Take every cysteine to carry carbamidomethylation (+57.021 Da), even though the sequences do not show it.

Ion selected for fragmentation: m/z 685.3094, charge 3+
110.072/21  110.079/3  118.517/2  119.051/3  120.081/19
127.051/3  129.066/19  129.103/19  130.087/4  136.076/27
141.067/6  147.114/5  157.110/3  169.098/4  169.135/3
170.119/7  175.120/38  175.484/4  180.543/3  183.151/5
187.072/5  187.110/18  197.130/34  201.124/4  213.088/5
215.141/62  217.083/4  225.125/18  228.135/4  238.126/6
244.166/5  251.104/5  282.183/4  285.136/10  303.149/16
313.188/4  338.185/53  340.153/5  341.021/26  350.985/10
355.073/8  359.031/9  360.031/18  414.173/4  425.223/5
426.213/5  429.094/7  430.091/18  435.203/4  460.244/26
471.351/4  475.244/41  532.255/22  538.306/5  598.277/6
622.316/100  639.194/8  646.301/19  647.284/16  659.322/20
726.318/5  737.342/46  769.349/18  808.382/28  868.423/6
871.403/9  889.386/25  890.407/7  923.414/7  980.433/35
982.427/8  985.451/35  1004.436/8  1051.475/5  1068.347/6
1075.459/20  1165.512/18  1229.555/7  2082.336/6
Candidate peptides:
#1 EIDYRPDGGAGDADFHYR, probability 99%
Formula: C89H124N26O31
Calculated monoisotopic mass: 2052.8926 Da
Error: +6.7 ppm
Share of listed intensity explained: 60%
Bonds covered: 10 of 17
Protein match: Chloride channel CLIC-like protein 1 (CLCC1, Q96S66)
Protein's organism: Homo sapiens
Precursor neutral mass: 2052.906 Da
Annotated peaks: 175.120 [y1 +R] | 338.185 [y2 +Y] | 475.244 [y3 +H] | 238.126 [y3^2] | 622.316 [y4 +F] | 737.342 [y5 +D] | 808.382 [y6 +A] | 923.414 [y7 +D] | 980.433 [y8 +G] | 1051.475 [y9 +A] | 1165.512 [y11 +GG] | 157.110 [y1-H2O] | 303.149 [y4-NH3^2] | 225.125 [b2-H2O] | 340.153 [b3-H2O] | 659.322 [b5-H2O] | 871.403 [b7-H2O] | 985.451 [b9-H2O] | 215.141 [a2] | 129.066 [internal GA] | 187.072 [internal DA] | 213.088 [internal PD] | 285.136 [internal FH] | 426.213 [internal RPDG] | 435.203 [internal DYR] | 532.255 [internal DYRP] | 110.072 [imm(H)] | 120.081 [imm(F)] | 136.076 [imm(Y)]

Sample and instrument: The sample is from Homo sapiens. Peptides were fragmented with HCD.